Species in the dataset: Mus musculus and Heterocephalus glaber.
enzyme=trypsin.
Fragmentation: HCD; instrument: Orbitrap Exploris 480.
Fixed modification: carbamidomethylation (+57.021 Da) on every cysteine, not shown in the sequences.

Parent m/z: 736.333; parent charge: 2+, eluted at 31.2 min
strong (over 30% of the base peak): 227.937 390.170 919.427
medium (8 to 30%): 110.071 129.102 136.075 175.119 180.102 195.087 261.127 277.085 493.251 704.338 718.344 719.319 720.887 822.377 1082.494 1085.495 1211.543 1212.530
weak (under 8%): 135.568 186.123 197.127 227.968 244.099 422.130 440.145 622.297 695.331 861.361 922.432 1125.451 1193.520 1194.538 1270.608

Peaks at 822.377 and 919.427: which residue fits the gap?
Peak-to-peak difference 97.050; matches proline (P), residue mass 97.053.

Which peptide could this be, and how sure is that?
{"LM(ox)EYPAEENGFR": "high"}

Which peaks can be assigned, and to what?
175.119: y1, 493.251: y4, 622.297: y5, 822.377: y7, 919.427: y8, 1082.494: y9, 1211.543: y10, 261.127: b2, 390.170: b3, 1193.520: y10-H2O, 197.127: b2-CH4SO, 277.085: int M(ox)E, 136.075: imm(Y)

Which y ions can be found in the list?
y1, y4, y5, y7, y8, y9 and y10.

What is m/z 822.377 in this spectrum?
What appears at m/z 822.377 is y7, namely the last 7 residues (AEENGFR), charge 1+.

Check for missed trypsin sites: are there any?
None.